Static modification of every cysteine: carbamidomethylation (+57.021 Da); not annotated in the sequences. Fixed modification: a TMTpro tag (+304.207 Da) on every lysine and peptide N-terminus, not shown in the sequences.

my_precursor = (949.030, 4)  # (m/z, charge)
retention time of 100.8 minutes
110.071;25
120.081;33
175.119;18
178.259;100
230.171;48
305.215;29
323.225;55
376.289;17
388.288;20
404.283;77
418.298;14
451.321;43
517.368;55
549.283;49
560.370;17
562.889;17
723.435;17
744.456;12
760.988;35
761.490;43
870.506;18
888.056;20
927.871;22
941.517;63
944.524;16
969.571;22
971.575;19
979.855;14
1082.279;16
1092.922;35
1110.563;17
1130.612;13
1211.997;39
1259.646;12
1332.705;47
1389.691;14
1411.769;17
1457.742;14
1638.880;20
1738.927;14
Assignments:
  175.12 y1 +R
  549.28 y4 +LTC
  1259.65 y11
  1457.74 y13 +PT
  1110.56 y20++
  1411.77 y23++ +GKL
  941.52 y23+++
  979.86 y24+++ +N[Deamidated]
  1638.88 y27++ +PEL
  1092.92 y27+++
  1130.61 y28+++ +I
  404.28 b1 +V
  517.37 b2 +I
  971.58 b6
  1082.28 b25+++
  376.29 a1
  944.52 prec-H2O++++
  120.08 immonium F
  305.22 tag ion
Call: VIPELN[Deamidated]GKLTGMAFRVPTPNVSVVDLTCR [likely]
Precursor neutral mass: 3792.091 Da

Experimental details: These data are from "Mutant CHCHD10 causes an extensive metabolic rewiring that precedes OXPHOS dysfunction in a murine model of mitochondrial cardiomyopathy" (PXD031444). organism=Mus musculus. Sample details: material: heart. Proteins were subjected to digestion with trypsin. Run on Orbitrap Fusion Lumos, fragmented with HCD.